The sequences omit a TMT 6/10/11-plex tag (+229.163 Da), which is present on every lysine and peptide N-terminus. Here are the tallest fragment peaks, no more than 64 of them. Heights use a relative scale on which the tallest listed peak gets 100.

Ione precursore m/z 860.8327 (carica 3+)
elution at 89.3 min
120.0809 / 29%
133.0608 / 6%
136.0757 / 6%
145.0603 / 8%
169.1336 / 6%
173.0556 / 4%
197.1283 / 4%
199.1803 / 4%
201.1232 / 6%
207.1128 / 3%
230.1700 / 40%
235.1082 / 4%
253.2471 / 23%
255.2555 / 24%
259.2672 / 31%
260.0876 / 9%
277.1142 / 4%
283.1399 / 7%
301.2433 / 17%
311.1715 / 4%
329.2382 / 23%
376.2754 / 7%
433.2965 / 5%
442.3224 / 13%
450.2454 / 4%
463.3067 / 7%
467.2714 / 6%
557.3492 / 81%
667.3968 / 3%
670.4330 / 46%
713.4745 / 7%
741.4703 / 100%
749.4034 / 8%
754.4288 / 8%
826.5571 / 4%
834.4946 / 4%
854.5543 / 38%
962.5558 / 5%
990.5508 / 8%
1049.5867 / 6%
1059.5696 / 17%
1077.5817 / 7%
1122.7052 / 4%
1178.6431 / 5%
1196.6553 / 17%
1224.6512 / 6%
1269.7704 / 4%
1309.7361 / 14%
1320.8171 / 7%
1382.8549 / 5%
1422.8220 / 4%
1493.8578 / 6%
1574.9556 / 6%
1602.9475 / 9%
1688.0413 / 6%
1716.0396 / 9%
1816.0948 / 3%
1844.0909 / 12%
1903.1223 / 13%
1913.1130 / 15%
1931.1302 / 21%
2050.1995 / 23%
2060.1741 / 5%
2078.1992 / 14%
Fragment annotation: imm(F) = 120.0809 | y1 = 133.0608 | internal-SG = 145.0603 | internal-PV-CO = 169.1336 | y2-NH3 = 173.0556 | internal-PV = 197.1283 | internal-LS = 201.1232 | internal-SF-CO = 207.1128 | intact tag = 230.1700 | internal-SF = 235.1082 | y3-NH3 = 260.0876 | y3 = 277.1142 | internal-PGQ = 283.1399 | a1 = 301.2433 | internal-PVN = 311.1715 | b1 = 329.2382 | b2 = 442.3224 | internal-PVNR = 467.2714 | b3 = 557.3492 | b4 = 670.4330 | a5 = 713.4745 | b5 = 741.4703 | a6 = 826.5571 | b6 = 854.5543 | b10 = 1320.8171 | a13 = 1574.9556 | b13 = 1602.9475 | a14 = 1688.0413 | b14 = 1716.0396 | a15 = 1816.0948 | b15 = 1844.0909 | a16 = 1903.1223 | b16-H2O = 1913.1130 | b16 = 1931.1302 | a17 = 2050.1995 | b17-H2O = 2060.1741 | b17 = 2078.1992
Putative peptide: VLDLAIPVNRPGQLQSFLLSGN [uncertain, 50%] / VLDLAIPVNRPGQIQSFLLSGN [uncertain, 50%]
Observed mass: 2579.476 Da

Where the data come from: The sample under study is from Lathyrus oleraceus subsp. oleraceus. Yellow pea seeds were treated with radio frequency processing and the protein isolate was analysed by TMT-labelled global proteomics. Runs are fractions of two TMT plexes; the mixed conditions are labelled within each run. Recorded for this sample: material: seed protein isolate. Peptides were produced with trypsin as the protease. Note that the instrument was Q Exactive.